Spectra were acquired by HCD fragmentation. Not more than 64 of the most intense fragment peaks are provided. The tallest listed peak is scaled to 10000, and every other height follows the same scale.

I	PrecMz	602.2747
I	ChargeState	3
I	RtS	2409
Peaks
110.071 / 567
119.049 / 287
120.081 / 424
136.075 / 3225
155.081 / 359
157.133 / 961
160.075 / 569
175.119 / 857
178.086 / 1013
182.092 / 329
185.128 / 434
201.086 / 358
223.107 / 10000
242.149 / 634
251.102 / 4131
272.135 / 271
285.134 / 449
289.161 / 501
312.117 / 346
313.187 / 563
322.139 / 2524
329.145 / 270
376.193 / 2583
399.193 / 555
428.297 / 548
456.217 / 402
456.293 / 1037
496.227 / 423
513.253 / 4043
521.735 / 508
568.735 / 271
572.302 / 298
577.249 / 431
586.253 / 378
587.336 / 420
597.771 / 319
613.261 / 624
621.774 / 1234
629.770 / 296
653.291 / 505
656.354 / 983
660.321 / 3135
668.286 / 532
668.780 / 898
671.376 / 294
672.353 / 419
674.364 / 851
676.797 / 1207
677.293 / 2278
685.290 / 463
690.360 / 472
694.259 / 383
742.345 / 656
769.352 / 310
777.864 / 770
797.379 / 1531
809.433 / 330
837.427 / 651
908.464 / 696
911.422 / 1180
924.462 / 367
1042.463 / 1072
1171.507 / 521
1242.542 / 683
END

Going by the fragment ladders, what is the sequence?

Neutral mass 1803.802 Da (precursor m/z 602.2747, 3+).

In the y series, reading runs from the C-terminus and begins at water plus a proton (19.018):
y1 175.119: +156.101 = R
y2 289.161: +114.042 = N
y3 376.193: +87.032 = S
y4 513.253: +137.060 = H
y5 660.321: +147.068 = F
y6 797.379: +137.058 = H
y7 911.422: +114.043 = N
y8 1042.463: +131.041 = M
y9 1171.507: +129.044 = E
y10 1242.542: +71.035 = A
MH+ exceeds the last y ion by 562.27, corresponding to unidentified residues

b series (read from the N-terminus; start 1.007, a proton):
b2 251.102: +250.095 = perhaps S + Y (order unknown)
b3 322.139: +71.037 = A

Between the cleavages of b 322.139 and y 1242.542, by the precursor mass: 241.14 = perhaps L/I + Q (order unknown)

Putting the steps together: [250.095 Da]A[241.14 Da]AEMNHFHSNR. This is not a full sequence.

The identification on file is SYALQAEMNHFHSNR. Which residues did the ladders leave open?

Gap 250.095 -> SY (250.095)
Gap 241.14 -> LQ (241.143)
Total: 1803.811 Da calculated, 1803.802 Da from the precursor.

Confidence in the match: almost certain, 99%
Peaks accounted for: 110.071 Imm-H; 120.081 Imm-F; 136.075 Imm-Y; 157.133 internal AL-CO; 175.119 y(1); 185.128 internal AL; 201.086 internal AE; 223.107 a(2); 242.149 internal LQ; 251.102 b(2); 272.135 y(2)-NH3; 285.134 internal HF; 289.161 y(2); 313.187 internal ALQ; 322.139 b(3); 329.145 internal QAE; 376.193 y(3); 399.193 y(6)^2+; 456.217 y(7)^2+; 496.227 y(4)-NH3; 513.253 y(4); 521.735 y(8)^2+; 577.249 y(9)-H2O^2+; 586.253 y(9)^2+; 613.261 y(10)-NH3^2+; 621.774 y(10)^2+; 660.321 y(5); 676.797 y(11)-H2O^2+; 677.293 y(11)-NH3^2+; 742.345 y(12)^2+; 769.352 y(13)-NH3^2+; 777.864 y(13)^2+; 797.379 y(6); 911.422 y(7); 1042.463 y(8); 1171.507 y(9); 1242.542 y(10)